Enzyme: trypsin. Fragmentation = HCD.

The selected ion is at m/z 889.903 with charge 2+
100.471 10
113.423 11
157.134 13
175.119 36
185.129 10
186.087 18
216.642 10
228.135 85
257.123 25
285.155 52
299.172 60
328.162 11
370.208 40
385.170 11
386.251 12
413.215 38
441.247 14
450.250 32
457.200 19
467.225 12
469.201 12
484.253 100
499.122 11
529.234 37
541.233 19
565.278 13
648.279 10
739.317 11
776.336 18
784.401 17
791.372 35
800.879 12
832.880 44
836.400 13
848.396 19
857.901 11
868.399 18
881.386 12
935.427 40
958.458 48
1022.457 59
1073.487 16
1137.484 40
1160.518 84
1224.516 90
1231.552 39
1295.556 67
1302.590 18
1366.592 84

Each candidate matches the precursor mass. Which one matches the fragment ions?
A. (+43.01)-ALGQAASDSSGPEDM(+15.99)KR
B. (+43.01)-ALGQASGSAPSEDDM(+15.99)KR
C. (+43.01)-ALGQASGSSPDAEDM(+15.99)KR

Which one? A, (+43.01)-ALGQAASDSSGPEDM(+15.99)KR.

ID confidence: 90%
Fragment assignments:
  175.12 y1
  186.09 internal-GQ
  228.14 b2
  257.12 internal-GQA
  285.16 b3
  299.17 internal-LGQ
  328.16 internal-GQAA
  370.21 internal-LGQA
  386.25 y3-CH4SO
  413.22 b4
  450.25 y3
  467.23 b5-NH3
  484.25 b5
  565.28 y4
  648.28 y12(2+)
  739.32 y14-NH3(2+)
  776.34 y15(2+)
  784.40 y7-CH4SO
  791.37 y6
  800.88 y16-CH4SO(2+)
  832.88 y16(2+)
  848.40 y7
  857.90 prec-CH4SO(2+)
  881.39 prec-NH3(2+)
  935.43 y8
  958.46 y9-CH4SO
  1022.46 y9
  1073.49 y10-CH4SO
  1137.48 y10
  1160.52 y11-CH4SO
  1224.52 y11
  1231.55 y12-CH4SO
  1295.56 y12
  1302.59 y13-CH4SO
  1366.59 y13